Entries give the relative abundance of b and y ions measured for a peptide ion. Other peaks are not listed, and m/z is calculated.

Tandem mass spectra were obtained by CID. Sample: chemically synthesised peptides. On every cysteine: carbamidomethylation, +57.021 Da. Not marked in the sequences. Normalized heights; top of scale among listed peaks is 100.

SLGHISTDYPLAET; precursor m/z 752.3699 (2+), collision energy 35
249.108, Intensität 2 = y2
258.145, Intensität 1 = b3
320.145, Intensität 1 = y3
395.204, Intensität 1 = b4
433.229, Intensität 1 = y4
487.733, Intensität 1 = b9++
508.288, Intensität 3 = b5
530.282, Intensität 34 = y5
536.259, Intensität 2 = b10++
592.801, Intensität 7 = b11++
595.320, Intensität 2 = b6
623.801, Intensität 1 = y11++
628.320, Intensität 20 = b12++
652.312, Intensität 1 = y12++
692.841, Intensität 100 = b13++
693.345, Intensität 100 = y6
696.367, Intensität 2 = b7
808.372, Intensität 1 = y7
811.394, Intensität 10 = b8
909.420, Intensität 1 = y8
974.458, Intensität 50 = b9
996.452, Intensität 2 = y9
1071.510, Intensität 1 = b10
1109.536, Intensität 1 = y10
1184.595, Intensität 16 = b11
1246.595, Intensität 1 = y11
1255.632, Intensität 21 = b12
1303.616, Intensität 1 = y12
1384.674, Intensität 1 = b13

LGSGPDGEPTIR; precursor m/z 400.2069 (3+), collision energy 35
171.113, Intensität 3 = b2
175.119, Intensität 4 = y1
195.129, Intensität 1 = y3++
243.655, Intensität 11 = y4++
258.145, Intensität 2 = b3
288.203, Intensität 2 = y2
308.177, Intensität 1 = y5++
315.166, Intensität 4 = b4
336.687, Intensität 1 = y6++
389.251, Intensität 9 = y3
394.201, Intensität 100 = y7++
412.219, Intensität 2 = b5
442.727, Intensität 4 = y8++
471.238, Intensität 10 = y9++
486.303, Intensität 11 = y4
514.754, Intensität 3 = y10++
527.246, Intensität 8 = b6
543.265, Intensität 4 = y11++
584.267, Intensität 3 = b7
615.346, Intensität 1 = y5
672.367, Intensität 1 = y6
713.310, Intensität 5 = b8

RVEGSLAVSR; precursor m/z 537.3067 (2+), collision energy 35
175.119, Intensität 7 = y1
256.177, Intensität 2 = b2
262.151, Intensität 1 = y2
265.140, Intensität 1 = b5++
273.174, Intensität 1 = y5++
316.690, Intensität 1 = y6++
321.682, Intensität 1 = b6++
345.201, Intensität 1 = y7++
357.201, Intensität 4 = b7++
361.219, Intensität 1 = y3
385.219, Intensität 13 = b3
406.735, Intensität 1 = b8++
409.722, Intensität 1 = y8++
432.257, Intensität 2 = y4
442.241, Intensität 1 = b4
450.251, Intensität 1 = b9++
459.256, Intensität 1 = y9++
529.273, Intensität 100 = b5
545.341, Intensität 2 = y5
632.373, Intensität 1 = y6
642.357, Intensität 5 = b6
689.394, Intensität 21 = y7
713.394, Intensität 17 = b7
812.462, Intensität 17 = b8
818.437, Intensität 11 = y8
899.495, Intensität 12 = b9
917.505, Intensität 16 = y9

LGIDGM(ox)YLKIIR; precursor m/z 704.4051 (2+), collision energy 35
284.197, Intensität 3 = b3
288.203, Intensität 25 = y2
399.224, Intensität 48 = b4
401.287, Intensität 63 = y3
403.268, Intensität 6 = y6++
456.245, Intensität 10 = b5
476.786, Intensität 1 = y7++
504.265, Intensität 14 = b9++
505.297, Intensität 100 = y8++
529.382, Intensität 64 = y4
560.807, Intensität 5 = b10++
562.810, Intensität 70 = y9++
603.281, Intensität 9 = b6
617.349, Intensität 4 = b11++
619.352, Intensität 58 = y10++
642.466, Intensität 41 = y5
647.863, Intensität 79 = y11++
766.344, Intensität 15 = b7
805.529, Intensität 60 = y6
879.428, Intensität 13 = b8
952.565, Intensität 17 = y7
1007.523, Intensität 17 = b9
1009.586, Intensität 98 = y8
1120.607, Intensität 32 = b10
1124.613, Intensität 36 = y9
1233.691, Intensität 35 = b11
1237.697, Intensität 2 = y10
1294.719, Intensität 1 = y11

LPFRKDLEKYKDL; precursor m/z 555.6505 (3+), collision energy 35
188.116, Intensität 1 = y3++
211.144, Intensität 2 = b2
247.129, Intensität 4 = y2
321.708, Intensität 1 = b5++
333.695, Intensität 2 = y5++
358.213, Intensität 1 = b3
375.224, Intensität 2 = y3
379.221, Intensität 9 = b6++
398.216, Intensität 1 = y6++
454.758, Intensität 23 = y7++
500.285, Intensität 8 = b8++
512.271, Intensität 62 = y8++
514.314, Intensität 2 = b4
538.287, Intensität 17 = y4
564.332, Intensität 6 = b9++
576.319, Intensität 1 = y9++
642.409, Intensität 3 = b5
645.864, Intensität 7 = b10++
654.370, Intensität 6 = y10++
666.382, Intensität 10 = y5
709.911, Intensität 28 = b11++
727.904, Intensität 28 = y11++
757.436, Intensität 15 = b6
767.425, Intensität 26 = b12++
776.430, Intensität 100 = y12++
795.425, Intensität 4 = y6
870.520, Intensität 1 = b7
908.509, Intensität 4 = y7
999.562, Intensität 2 = b8
1023.536, Intensität 1 = y8
1127.657, Intensität 1 = b9
1151.631, Intensität 1 = y9
1290.720, Intensität 1 = b10
1307.732, Intensität 1 = y10

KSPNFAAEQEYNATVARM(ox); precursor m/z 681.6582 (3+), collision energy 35
197.099, Intensität 1 = y3++
214.119, Intensität 1 = b4++
216.134, Intensität 1 = b2
297.157, Intensität 3 = y5++
313.187, Intensität 2 = b3
322.154, Intensität 14 = y2
323.171, Intensität 5 = b6++
393.191, Intensität 57 = y3
423.211, Intensität 4 = b8++
427.230, Intensität 3 = b4
471.229, Intensität 51 = y8++
487.241, Intensität 5 = b9++
492.260, Intensität 45 = y4
551.762, Intensität 20 = b10++
574.298, Intensität 9 = b5
593.308, Intensität 85 = y5
599.780, Intensität 21 = y10++
633.293, Intensität 37 = b11++
645.336, Intensität 18 = b6
664.301, Intensität 91 = y11++
664.345, Intensität 91 = y6
690.315, Intensität 9 = b12++
716.373, Intensität 22 = b7
725.833, Intensität 80 = b13++
735.338, Intensität 6 = y13++
776.357, Intensität 32 = b14++
778.388, Intensität 48 = y7
808.872, Intensität 15 = y14++
825.892, Intensität 43 = b15++
845.415, Intensität 17 = b8
861.410, Intensität 26 = b16++
865.894, Intensität 4 = y15++
914.420, Intensität 11 = y16++
939.461, Intensität 100 = b17++
941.451, Intensität 17 = y8
973.474, Intensität 9 = b9
1070.494, Intensität 5 = y9
1102.516, Intensität 15 = b10
1198.552, Intensität 11 = y10
1265.580, Intensität 6 = b11
1379.623, Intensität 1 = b12
1450.660, Intensität 1 = b13
1469.669, Intensität 1 = y13

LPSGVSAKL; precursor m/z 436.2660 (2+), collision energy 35
132.102, Intensität 2 = y1
211.144, Intensität 11 = b2
259.171, Intensität 1 = y5++
260.197, Intensität 2 = y2
298.176, Intensität 2 = b3
331.198, Intensität 3 = y7++
331.234, Intensität 3 = y3
355.198, Intensität 1 = b4
370.719, Intensität 10 = b8++
379.724, Intensität 100 = y8++
418.266, Intensität 12 = y4
454.266, Intensität 4 = b5
517.334, Intensität 3 = y5
541.298, Intensität 1 = b6
574.356, Intensität 6 = y6
612.335, Intensität 6 = b7
661.388, Intensität 31 = y7
740.430, Intensität 8 = b8
758.441, Intensität 14 = y8

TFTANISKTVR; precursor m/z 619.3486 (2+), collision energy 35
175.119, Intensität 2 = y1
249.123, Intensität 13 = b2
274.187, Intensität 3 = y2
350.171, Intensität 5 = b3
352.227, Intensität 1 = y6++
375.235, Intensität 19 = y3
409.248, Intensität 8 = y7++
421.208, Intensität 3 = b4
432.235, Intensität 1 = b8++
444.767, Intensität 18 = y8++
495.291, Intensität 100 = y9++
503.330, Intensität 11 = y4
532.293, Intensität 3 = b10++
535.251, Intensität 4 = b5
568.825, Intensität 18 = y10++
590.362, Intensität 56 = y5
648.335, Intensität 8 = b6
703.446, Intensität 28 = y6
735.367, Intensität 4 = b7
817.489, Intensität 37 = y7
863.462, Intensität 4 = b8
888.526, Intensität 28 = y8
964.510, Intensität 3 = b9
989.574, Intensität 45 = y9
1063.578, Intensität 6 = b10

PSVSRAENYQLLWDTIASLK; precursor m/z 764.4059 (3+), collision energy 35
260.197, Intensität 1 = y2
264.150, Intensität 1 = b5++
266.179, Intensität 1 = y5++
284.160, Intensität 1 = b3
316.703, Intensität 1 = y6++
347.229, Intensität 10 = y3
364.190, Intensität 1 = b7++
371.193, Intensität 1 = b4
418.266, Intensität 6 = y4
421.212, Intensität 2 = b8++
467.256, Intensität 3 = y8++
502.743, Intensität 5 = b9++
523.798, Intensität 4 = y9++
527.294, Intensität 3 = b5
531.350, Intensität 5 = y5
566.773, Intensität 34 = b10++
580.340, Intensität 2 = y10++
598.331, Intensität 3 = b6
623.315, Intensität 84 = b11++
632.398, Intensität 13 = y6
644.369, Intensität 1 = y11++
679.857, Intensität 50 = b12++
725.901, Intensität 2 = y12++
727.373, Intensität 8 = b7
747.425, Intensität 39 = y7
772.896, Intensität 4 = b13++
830.410, Intensität 17 = b14++
841.416, Intensität 8 = b8
847.443, Intensität 1 = y14++
880.934, Intensität 8 = b15++
882.962, Intensität 1 = y15++
933.504, Intensität 100 = y8
937.476, Intensität 7 = b16++
961.013, Intensität 1 = y16++
972.994, Intensität 20 = b17++
1004.480, Intensität 11 = b9
1004.529, Intensität 11 = y17++
1046.588, Intensität 43 = y9
1054.063, Intensität 6 = y18++
1073.052, Intensität 3 = b19++
1097.579, Intensität 2 = y19++
1132.538, Intensität 9 = b10
1159.672, Intensität 19 = y10
1245.622, Intensität 7 = b11
1287.731, Intensität 2 = y11
1358.706, Intensität 4 = b12
1450.794, Intensität 1 = y12
1544.786, Intensität 1 = b13
1564.837, Intensität 1 = y13
1659.812, Intensität 1 = b14

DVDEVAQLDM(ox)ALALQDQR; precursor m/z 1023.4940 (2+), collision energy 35
303.178, Intensität 15 = y2
330.130, Intensität 1 = b3
418.204, Intensität 19 = y3
459.172, Intensität 5 = b4
531.274, Intensität 1 = y9++
546.263, Intensität 42 = y4
558.241, Intensität 7 = b5
629.278, Intensität 8 = b6
645.330, Intensität 1 = y11++
659.347, Intensität 62 = y5
709.359, Intensität 2 = y12++
730.384, Intensität 100 = y6
744.877, Intensität 3 = y13++
757.336, Intensität 5 = b7
794.412, Intensität 1 = y14++
843.468, Intensität 24 = y7
858.933, Intensität 3 = y15++
870.420, Intensität 26 = b8
914.505, Intensität 15 = y8
965.981, Intensität 1 = y17++
985.447, Intensität 5 = b9
1061.541, Intensität 12 = y9
1132.483, Intensität 8 = b10
1176.568, Intensität 51 = y10
1203.520, Intensität 21 = b11
1289.652, Intensität 29 = y11
1316.604, Intensität 60 = b12
1387.641, Intensität 51 = b13
1417.710, Intensität 20 = y12
1488.748, Intensität 23 = y13
1500.725, Intensität 50 = b14
1587.816, Intensität 1 = y14
1628.784, Intensität 19 = b15
1716.859, Intensität 1 = y15
1743.811, Intensität 4 = b16
1831.885, Intensität 1 = y16
1871.869, Intensität 3 = b17